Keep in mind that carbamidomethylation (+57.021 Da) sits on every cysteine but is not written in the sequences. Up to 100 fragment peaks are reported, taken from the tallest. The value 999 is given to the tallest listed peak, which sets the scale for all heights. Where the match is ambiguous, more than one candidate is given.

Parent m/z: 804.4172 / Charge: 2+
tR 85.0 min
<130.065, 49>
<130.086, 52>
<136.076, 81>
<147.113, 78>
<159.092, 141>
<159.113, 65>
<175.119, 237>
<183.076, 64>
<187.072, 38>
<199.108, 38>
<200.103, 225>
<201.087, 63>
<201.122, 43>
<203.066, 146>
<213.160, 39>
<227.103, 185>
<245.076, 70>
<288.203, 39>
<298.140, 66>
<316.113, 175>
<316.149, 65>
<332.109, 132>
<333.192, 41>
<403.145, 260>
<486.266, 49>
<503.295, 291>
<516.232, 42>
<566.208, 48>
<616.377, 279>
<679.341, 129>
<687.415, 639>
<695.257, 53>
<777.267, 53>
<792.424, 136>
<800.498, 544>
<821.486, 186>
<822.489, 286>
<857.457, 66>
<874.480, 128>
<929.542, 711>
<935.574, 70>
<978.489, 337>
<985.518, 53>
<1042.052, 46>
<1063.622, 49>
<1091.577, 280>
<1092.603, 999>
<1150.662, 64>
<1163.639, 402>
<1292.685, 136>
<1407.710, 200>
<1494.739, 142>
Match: ISDEAYEIALSQIR
Conf.: 0.99
Other contenders: none found
Formula: C70H114N18O25
Calculated mass: 1606.8203 Da
Explained intensity: 67%
Bond coverage: 12 of 13
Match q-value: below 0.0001
Source protein: AAA+ ATPase domain-containing protein (KK1_016877, A0A151T5N6)
Position in protein: 630-643
Species: Cajanus cajan
Order taken from the database: S11-Q12
Peak annotations: 175.119 (y1) | 288.203 (y2) | 503.295 (y4) | 616.377 (y5) | 687.415 (y6) | 800.498 (y7) | 929.542 (y8) | 1092.603 (y9) | 1163.639 (y10) | 1292.685 (y11) | 1407.710 (y12) | 1494.739 (y13) | 201.122 (b2) | 316.149 (b3) | 516.232 (b5) | 486.266 (y4-NH3) | 298.140 (b3-H2O) | 183.076 (EA-H2O internal) | 201.087 (EA internal) | 203.066 (SD internal) | 245.076 (DE internal) | 316.113 (DEA internal) | 332.109 (SDE internal) | 403.145 (SDEA internal) | 136.076 (imm(Y))

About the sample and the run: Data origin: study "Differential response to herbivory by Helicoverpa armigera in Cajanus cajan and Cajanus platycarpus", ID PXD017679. The specimen is from Cajanus cajan. Conditions of this sample: material: leaf. Proteins were cut into peptides with trypsin. The mass spectrometer used for acquisition was Q Exactive HF.